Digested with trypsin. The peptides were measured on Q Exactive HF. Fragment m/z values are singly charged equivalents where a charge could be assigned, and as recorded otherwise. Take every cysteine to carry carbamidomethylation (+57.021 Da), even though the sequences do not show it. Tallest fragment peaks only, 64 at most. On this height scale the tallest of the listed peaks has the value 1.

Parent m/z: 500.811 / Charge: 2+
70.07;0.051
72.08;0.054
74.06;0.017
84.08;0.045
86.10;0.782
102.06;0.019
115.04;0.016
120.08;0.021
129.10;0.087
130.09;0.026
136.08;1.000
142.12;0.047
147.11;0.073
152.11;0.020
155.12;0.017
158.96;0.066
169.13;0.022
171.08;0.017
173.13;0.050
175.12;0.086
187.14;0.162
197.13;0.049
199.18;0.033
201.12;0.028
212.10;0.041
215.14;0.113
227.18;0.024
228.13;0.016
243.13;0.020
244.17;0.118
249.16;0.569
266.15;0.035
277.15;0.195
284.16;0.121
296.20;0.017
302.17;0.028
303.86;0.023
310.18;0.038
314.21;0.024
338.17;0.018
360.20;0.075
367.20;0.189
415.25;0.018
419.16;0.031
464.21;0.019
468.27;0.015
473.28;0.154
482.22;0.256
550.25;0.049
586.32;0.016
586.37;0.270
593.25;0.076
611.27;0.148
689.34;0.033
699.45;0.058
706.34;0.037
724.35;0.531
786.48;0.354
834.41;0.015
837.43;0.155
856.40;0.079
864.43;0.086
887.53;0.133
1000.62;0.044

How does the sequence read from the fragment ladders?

The precursor is at m/z 500.811, its charge is 2+, and its neutral mass is 999.607 Da.

The y series goes from the C-terminus, and its starting value is water plus a proton (19.018):
y1 175.12: +156.10 = R
y3 360.20: +185.08 = a gap (could be A + N, or G + Q, in either order)
y4 473.28: +113.08 = L/I
y5 586.37: +113.09 = L/I
y6 699.45: +113.08 = L/I
y7 786.48: +87.03 = S
y8 887.53: +101.05 = T
The gap from the last y ion to the whole peptide (MH+) is 113.08, which corresponds to L/I

b-ion ladder, read starting at the N-terminus, from a single proton (1.007):
b2 215.14: +214.13 = a gap (could be L/I + T, in either order)
b3 302.17: +87.03 = S
b4 415.25: +113.08 = L/I

The steps fix LTSLLL{185.08}R, where a mass stands for residues that they leave open. Read L as L or I.

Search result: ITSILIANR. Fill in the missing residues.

185.08: AN, 185.080 by calculation
Its calculated mass is 999.608 Da, and the precursor gives 999.607.

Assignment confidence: 99%
Marked peaks: 175.12 y1 +R | 360.20 y3 +AN | 473.28 y4 +I | 586.37 y5 +L | 699.45 y6 +I | 786.48 y7 +S | 887.53 y8 +T | 215.14 b2 +IT | 302.17 b3 +S | 415.25 b4 +I | 197.13 b2-H2O | 284.16 b3-H2O | 187.14 a2 | 1000.62 p | 296.20 SIL-H2O internal | 314.21 SIL internal | 74.06 imm T | 86.10 imm L/I